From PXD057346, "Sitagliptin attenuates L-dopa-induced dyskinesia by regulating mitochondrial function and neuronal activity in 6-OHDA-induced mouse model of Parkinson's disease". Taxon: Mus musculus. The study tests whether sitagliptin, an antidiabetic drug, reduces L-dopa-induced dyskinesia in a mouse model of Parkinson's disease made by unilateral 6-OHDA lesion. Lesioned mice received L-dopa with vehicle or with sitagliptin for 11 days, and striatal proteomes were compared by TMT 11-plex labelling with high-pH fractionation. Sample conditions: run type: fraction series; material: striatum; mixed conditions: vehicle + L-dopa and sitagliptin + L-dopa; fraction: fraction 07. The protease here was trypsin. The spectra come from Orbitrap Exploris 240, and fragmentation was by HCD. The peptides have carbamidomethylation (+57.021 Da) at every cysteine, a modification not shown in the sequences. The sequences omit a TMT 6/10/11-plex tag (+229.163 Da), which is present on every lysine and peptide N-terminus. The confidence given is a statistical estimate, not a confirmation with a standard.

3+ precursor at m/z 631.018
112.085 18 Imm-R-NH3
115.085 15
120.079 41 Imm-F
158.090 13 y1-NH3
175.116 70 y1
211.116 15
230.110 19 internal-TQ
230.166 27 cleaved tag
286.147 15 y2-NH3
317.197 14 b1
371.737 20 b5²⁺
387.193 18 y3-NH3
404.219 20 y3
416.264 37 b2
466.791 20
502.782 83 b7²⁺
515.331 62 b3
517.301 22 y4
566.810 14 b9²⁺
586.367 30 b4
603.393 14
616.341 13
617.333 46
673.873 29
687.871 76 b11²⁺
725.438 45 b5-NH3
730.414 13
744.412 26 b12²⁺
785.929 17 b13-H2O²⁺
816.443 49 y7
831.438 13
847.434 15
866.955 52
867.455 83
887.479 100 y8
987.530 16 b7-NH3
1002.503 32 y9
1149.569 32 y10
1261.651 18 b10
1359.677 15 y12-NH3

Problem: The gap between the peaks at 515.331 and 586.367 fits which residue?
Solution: The gap comes to 71.036. The residue that fits is alanine (A), residue mass 71.037.

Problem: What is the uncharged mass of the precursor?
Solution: 1890.032 Da, from (m/z − 1.00728) × 3.

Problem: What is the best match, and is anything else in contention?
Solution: SVVARFDAGELITQR
Reliability: very high

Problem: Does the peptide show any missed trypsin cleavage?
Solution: 1, on the C-terminal side of R5.

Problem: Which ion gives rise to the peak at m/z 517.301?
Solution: The peak at m/z 517.301 comes from y4, that is, the last 4 residues (ITQR), charge 1+.

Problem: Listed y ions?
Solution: y1, y3, y4, y7, y8, y9 and y10.